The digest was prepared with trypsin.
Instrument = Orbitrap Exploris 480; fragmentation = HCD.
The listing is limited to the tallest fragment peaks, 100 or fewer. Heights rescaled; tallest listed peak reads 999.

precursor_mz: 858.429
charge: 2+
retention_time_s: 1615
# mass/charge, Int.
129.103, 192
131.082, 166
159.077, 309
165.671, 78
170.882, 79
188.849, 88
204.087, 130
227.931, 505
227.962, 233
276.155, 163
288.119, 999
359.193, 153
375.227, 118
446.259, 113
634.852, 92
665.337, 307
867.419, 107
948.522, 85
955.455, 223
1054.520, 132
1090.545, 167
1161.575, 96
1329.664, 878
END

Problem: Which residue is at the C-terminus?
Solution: The residue is glutamate (E).

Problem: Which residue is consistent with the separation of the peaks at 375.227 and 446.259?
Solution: A difference of 71.032 is observed; it matches alanine (A), residue mass 71.037.

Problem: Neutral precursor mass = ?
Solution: In daltons, 1714.843, from (m/z − 1.00728) × 2.

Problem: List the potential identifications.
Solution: SAEVPAANSDQTVAVKE 99%

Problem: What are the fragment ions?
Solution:
131.08 a2
159.08 b2
276.16 y2
288.12 b3
375.23 y3
446.26 y4
665.34 y13 2+
1090.55 y10
1161.58 y11
1329.66 y13

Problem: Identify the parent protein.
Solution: Brain acid soluble protein 1 (Basp1, A0AAX6T1B8, Heterocephalus glaber), residues 224 to 240.